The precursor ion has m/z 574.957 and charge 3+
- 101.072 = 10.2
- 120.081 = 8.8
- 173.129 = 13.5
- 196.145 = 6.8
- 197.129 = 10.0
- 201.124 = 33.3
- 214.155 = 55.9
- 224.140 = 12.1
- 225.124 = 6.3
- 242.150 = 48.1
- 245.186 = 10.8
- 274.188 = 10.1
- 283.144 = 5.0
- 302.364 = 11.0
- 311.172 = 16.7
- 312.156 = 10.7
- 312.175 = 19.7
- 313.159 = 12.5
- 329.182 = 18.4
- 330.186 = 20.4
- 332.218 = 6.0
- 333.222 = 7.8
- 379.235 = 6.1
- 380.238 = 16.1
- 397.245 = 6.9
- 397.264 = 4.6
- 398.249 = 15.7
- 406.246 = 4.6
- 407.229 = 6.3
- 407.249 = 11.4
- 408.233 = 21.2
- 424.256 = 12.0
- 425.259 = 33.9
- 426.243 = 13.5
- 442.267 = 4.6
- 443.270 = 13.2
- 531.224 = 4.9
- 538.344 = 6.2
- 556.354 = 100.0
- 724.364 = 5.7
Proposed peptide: C[Carbamidomethyl]QIEIINQSFTDVR (prob. 0.45)
Annotated peaks:
101.072	immonium Q
120.081	immonium F
274.188	y2
531.224	b4
724.364	y6

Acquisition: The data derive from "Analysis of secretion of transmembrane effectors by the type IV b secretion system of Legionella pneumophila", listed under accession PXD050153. The sample derives from Legionella pneumophila. The peptides come from proteins digested with trypsin. Which instrument and fragmentation? Q Exactive and HCD.